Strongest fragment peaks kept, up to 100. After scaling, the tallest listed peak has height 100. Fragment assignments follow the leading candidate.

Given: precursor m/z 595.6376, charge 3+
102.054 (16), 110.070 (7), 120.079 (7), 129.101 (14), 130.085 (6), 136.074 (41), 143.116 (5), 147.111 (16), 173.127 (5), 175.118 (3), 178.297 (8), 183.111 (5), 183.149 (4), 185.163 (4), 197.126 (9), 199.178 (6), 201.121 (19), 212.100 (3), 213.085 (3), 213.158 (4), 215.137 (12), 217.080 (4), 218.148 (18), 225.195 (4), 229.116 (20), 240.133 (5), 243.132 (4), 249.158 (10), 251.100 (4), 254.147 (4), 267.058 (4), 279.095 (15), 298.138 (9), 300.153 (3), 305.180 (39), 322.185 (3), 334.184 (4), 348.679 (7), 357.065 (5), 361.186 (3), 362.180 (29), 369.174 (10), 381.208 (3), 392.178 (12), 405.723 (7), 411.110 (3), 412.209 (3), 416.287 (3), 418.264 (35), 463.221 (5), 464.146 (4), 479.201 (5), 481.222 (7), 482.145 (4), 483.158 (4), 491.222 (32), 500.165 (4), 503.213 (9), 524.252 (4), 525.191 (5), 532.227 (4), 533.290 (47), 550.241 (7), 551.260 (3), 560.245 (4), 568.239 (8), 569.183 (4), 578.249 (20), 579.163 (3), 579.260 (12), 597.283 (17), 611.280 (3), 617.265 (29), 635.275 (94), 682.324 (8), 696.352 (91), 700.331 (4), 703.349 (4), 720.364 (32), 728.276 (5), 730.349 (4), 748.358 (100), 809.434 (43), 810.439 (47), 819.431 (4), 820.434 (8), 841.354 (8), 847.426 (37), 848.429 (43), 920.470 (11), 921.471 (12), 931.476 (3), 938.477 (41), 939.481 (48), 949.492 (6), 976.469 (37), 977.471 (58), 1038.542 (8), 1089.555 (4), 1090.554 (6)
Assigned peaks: 102.05 E immonium, 110.07 H immonium, 129.10 y1-18, 130.09 y1-17, 136.07 Y immonium, 147.11 y1, 185.16 int LV-28, 197.13 a2, 201.12 y2-17, 213.16 int LV, 215.14 int EL-28, 217.08 int ES, 218.15 y2, 229.12 int VE, 243.13 int EL, 251.10 int YD-28, 279.10 int YD, 305.18 y3, 334.18 a3, 348.68 y6^2, 362.18 b3, 392.18 int LYD, 418.26 y4, 491.22 b4, 533.29 y5, 560.25 b5-18, 578.25 b5, 617.27 b6-18, 635.28 b6, 696.35 y6, 720.36 a7, 730.35 b7-18, 748.36 b7, 809.43 y7, 819.43 a8, 847.43 b8, 920.47 y8-18, 921.47 y8-18 M+1, 938.48 y8, 939.48 y8 M+1, 976.47 b9, 1089.56 b10
Likeliest peptide: (-17.03)-QLHESGLVELYDLSAK - 0.99
Modified residues: cyclisation to pyroglutamate on the N-terminus; Calculated monoisotopic mass: 1783.8992 Da; Error: -4.6 ppm; Explained intensity: 70%; Backbone bonds with an ion: 13 of 15; Order not shown by the fragments: Q1-H3

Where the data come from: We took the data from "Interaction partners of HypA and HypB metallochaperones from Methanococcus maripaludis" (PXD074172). organism=Methanococcus maripaludis. Sample details: material: Strep-Tactin affinity-purified protein complexes. Digestion protease: trypsin. Data were collected on Orbitrap Fusion Lumos.